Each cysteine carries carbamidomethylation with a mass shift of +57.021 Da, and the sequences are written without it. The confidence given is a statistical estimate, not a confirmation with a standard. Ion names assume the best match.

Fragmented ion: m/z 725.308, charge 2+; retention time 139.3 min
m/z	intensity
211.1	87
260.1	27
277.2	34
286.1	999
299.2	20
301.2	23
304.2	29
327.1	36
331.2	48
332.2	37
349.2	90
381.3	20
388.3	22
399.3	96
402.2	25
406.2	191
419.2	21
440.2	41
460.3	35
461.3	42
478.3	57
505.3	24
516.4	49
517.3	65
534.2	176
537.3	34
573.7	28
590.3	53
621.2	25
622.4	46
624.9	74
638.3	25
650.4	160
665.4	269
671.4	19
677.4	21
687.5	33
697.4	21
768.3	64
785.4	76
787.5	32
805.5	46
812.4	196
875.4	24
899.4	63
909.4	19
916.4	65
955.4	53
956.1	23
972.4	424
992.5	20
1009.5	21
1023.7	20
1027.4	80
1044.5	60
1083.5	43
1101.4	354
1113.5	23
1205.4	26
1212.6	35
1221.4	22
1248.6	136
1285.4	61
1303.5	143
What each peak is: y3 at 406.2, y4 at 534.2, y5 at 665.4, y6 at 812.4, y7 at 972.4, y8 at 1101.4, y9 at 1248.6, y9²⁺ at 624.9, b3 at 349.2, b4 at 478.3, b5 at 638.3, b6 at 785.4, b7 at 916.4, b8 at 1044.5, b10 at 1303.5, y3-H2O at 388.3, y4-H2O at 516.4, y4-NH3 at 517.3, y7-NH3 at 955.4, y8-H2O at 1083.5, b3-H2O at 331.2, b4-H2O at 460.3, b4-NH3 at 461.3, b5-NH3 at 621.2, b6-NH3 at 768.3, b7-NH3 at 899.4, b8-NH3 at 1027.4, b10-H2O at 1285.4
Call: NSFECFMQCVK
Assignment confidence: 99%
PTMs: only the fixed ones; Chemical formula: C61H92N16O19S3; Calculated mass: 1448.5887 Da; Matched intensity: 57%; Bonds covered: 8 of 10; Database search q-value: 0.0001; Order not shown by the fragments: N1-S2, C9-V10

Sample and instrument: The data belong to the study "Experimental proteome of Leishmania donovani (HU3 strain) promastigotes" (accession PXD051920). Sample source (organism): Leishmania donovani. Proteolytic enzyme: trypsin. Analysis was carried out on LTQ Orbitrap Velos. Low-resolution MS/MS; allow 0.5 m/z on fragment masses.